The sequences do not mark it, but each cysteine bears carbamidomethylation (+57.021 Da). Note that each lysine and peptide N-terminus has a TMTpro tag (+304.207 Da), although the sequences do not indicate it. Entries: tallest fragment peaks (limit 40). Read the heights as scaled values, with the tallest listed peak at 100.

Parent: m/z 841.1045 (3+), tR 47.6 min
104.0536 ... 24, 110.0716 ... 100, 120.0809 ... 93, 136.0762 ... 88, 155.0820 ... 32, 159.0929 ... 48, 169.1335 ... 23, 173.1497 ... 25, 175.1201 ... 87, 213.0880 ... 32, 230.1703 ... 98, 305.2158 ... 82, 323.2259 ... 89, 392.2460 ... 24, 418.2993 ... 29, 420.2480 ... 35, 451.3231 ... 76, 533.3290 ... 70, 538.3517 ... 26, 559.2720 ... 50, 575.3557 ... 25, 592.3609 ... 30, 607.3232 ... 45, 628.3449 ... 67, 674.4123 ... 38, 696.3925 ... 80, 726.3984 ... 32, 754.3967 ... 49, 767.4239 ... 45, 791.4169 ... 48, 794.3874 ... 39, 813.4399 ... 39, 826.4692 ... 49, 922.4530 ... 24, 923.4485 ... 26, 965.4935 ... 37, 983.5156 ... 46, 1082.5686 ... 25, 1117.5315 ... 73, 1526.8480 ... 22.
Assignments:
- 175.1201: y1 +R
- 794.3874: y7
- 1117.5315: y10 +PPE
- 559.2720: y10++
- 965.4935: y18++
- 392.2460: b1 +S
- 592.3609: b3 +VT
- 826.4692: b5 +FS
- 120.0809: imm. F
- 136.0762: imm. Y
- 305.2158: tag ion
Peptide: SVTFSPDLGPVPPEGLGDYNR
Assignment confidence: 90%
Modifications: only the fixed ones; Molecular formula: C107[13C]7H174N26[15N]2O36; Theoretical neutral mass: 2520.2821 Da; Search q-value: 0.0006; Source protein: Calmodulin-regulated spectrin-associated protein 3 (Camsap3, Q80VC9); Residues: 679-699; Protein's organism: Mus musculus; Neutral mass: 2520.292 Da; Stretches of unproven order: V2-T3, F4-S5, P6-V11, P12-E14, G15-N20

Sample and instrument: Sampled organism(s): Mus musculus. Experimental condition: material: medial prefrontal cortex. Enzymatic digestion was performed using trypsin. Analysis was carried out on Orbitrap Fusion Lumos.